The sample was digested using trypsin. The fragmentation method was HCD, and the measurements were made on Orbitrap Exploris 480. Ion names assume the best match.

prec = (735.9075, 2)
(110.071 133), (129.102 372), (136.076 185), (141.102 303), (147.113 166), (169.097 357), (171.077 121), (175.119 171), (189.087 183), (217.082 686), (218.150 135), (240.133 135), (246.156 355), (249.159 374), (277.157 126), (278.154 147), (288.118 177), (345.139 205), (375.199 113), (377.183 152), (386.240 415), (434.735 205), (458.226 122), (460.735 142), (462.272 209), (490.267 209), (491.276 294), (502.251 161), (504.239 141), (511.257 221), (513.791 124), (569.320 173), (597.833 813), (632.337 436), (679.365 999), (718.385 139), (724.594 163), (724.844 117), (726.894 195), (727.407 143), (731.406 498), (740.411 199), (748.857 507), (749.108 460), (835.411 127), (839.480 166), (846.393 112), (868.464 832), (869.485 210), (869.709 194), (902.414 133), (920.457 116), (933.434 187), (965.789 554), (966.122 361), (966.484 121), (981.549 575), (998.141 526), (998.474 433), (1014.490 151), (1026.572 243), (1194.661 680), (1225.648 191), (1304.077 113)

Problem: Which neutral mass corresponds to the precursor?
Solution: 1469.800 Da [(m/z − 1.00728) × 2].

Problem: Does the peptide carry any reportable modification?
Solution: No, none.

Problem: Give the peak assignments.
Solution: H immonium (110.071) | Y immonium (136.076) | y1 (175.119) | y2 (246.156) | a2 (249.159) | b2 (277.157) | y3 (375.199) | internal YGGV (377.183) | y7(2+) (434.735) | internal KEEA (458.226) | a5 (462.272) | b5 (490.267) | y8(2+) (491.276) | y4 (504.239) | y10(2+) (569.320) | y11(2+) (597.833) | y5 (632.337) | y12(2+) (679.365) | y6 (731.406) | b7 (740.411) | b8 (839.480) | y7 (868.464) | y8 (981.549) | y11 (1194.661) | b11 (1225.648)

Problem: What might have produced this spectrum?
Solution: IYGGVLHVKEEAR - 99%